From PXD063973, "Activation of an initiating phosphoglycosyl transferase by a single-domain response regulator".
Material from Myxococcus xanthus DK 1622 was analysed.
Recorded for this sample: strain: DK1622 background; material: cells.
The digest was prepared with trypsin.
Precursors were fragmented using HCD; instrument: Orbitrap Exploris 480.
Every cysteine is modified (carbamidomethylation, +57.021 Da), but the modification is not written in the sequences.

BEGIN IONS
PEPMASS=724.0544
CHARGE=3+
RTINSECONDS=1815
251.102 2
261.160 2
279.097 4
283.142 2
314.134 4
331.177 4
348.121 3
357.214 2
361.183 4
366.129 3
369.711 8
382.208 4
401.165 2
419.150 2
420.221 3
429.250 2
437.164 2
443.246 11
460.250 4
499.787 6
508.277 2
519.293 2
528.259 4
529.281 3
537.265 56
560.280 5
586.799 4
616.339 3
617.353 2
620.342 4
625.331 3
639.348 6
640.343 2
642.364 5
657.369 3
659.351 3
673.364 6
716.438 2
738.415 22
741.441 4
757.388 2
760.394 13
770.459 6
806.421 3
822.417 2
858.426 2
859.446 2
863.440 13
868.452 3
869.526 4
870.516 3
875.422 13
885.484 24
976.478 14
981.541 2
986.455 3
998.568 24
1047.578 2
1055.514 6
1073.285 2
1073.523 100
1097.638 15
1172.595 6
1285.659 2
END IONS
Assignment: DLKPANVFLVPTDSGGVVGER
Match probability: 0.99
Modified residues: none
Formula: C96H156N26O31
Monoisotopic mass: 2169.1430 Da
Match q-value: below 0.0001
Protein: Serine/threonine protein kinase (MXAN_6183, Q1CZ59)
Observed mass: 2169.141 Da
Peak assignments:
361.183,y3
460.250,y4
616.339,y6
673.364,y7
760.394,y8
875.422,y9
976.478,y10
1073.523,y11
537.265,y11++
1172.595,y12
586.799,y12++
357.214,b3
639.348,b6
738.415,b7
369.711,b7++
885.484,b8
443.246,b8++
998.568,b9
499.787,b9++
1097.638,b10
806.421,b16++
1055.514,y11-H2O
528.259,y11-H2O++
508.277,b5-NH3
868.452,b8-NH3
981.541,b9-NH3
261.160,internal FL
283.142,internal PAN
314.134,internal PTD
382.208,internal PANV
401.165,internal PTDS
529.281,internal PANVF
642.364,internal PANVFL